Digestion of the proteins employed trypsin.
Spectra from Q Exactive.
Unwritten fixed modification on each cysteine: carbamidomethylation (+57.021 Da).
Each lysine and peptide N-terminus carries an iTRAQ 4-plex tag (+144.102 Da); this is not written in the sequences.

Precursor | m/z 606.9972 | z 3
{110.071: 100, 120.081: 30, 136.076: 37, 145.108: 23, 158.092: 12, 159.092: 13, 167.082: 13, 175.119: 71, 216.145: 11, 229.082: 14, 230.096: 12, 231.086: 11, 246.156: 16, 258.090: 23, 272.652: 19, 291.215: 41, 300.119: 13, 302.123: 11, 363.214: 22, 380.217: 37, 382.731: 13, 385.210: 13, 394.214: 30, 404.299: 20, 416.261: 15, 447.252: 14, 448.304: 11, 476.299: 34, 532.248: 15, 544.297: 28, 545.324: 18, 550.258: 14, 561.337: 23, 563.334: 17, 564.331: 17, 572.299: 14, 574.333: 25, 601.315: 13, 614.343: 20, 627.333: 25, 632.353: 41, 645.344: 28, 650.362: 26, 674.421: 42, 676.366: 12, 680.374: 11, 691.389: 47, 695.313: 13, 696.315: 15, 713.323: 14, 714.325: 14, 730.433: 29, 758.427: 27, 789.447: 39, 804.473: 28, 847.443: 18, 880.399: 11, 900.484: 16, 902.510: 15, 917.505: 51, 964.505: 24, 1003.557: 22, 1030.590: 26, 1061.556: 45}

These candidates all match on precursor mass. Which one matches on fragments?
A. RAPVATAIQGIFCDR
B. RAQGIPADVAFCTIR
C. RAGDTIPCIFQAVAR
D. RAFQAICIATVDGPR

C

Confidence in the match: high
Identified fragments:
* 175.12 = y1
* 246.16 = y2
* 416.26 = y4
* 691.39 = y6
* 804.47 = y7
* 964.51 = y8
* 1061.56 = y9
* 544.30 = b4
* 272.65 = b4^2+
* 645.34 = b5
* 758.43 = b6
* 158.09 = y1-17
* 627.33 = b5-18
* 730.43 = a6
* 120.08 = imm F
* 145.11 = intact tag